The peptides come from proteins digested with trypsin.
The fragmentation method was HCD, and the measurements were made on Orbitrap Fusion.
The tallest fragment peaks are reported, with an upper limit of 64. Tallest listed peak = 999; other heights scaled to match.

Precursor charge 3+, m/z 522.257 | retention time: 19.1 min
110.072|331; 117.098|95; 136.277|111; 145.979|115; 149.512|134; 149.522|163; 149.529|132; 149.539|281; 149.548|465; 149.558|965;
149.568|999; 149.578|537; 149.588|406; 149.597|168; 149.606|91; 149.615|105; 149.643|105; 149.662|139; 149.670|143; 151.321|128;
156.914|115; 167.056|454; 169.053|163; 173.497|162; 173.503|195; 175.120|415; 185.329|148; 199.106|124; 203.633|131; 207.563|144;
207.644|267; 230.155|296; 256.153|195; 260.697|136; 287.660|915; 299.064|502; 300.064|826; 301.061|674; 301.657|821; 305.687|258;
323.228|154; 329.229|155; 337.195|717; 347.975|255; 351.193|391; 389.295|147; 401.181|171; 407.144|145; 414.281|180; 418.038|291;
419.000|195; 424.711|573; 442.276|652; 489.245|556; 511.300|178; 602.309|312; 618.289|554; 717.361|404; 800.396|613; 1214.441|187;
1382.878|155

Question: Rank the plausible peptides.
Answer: (+304.21)-HC(+57.02)VM(+15.99)VEAAGDR [secure, 99%]

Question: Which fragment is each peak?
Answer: 110.072 imm. H, 175.120 y1, 301.657 b2²⁺, 351.193 b3²⁺, 401.181 y4-NH3, 407.144 internal C(+57.02)VM(+15.99), 414.281 a1, 424.711 b4²⁺, 442.276 b1, 489.245 y5, 602.309 b2, 618.289 y6, 717.361 y7, 800.396 y8-CH4SO

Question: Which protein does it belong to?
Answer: Chaperone Ric-8A (Ric8a, Q3TIR3), residues 256 to 266.

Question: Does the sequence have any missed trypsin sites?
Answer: Zero.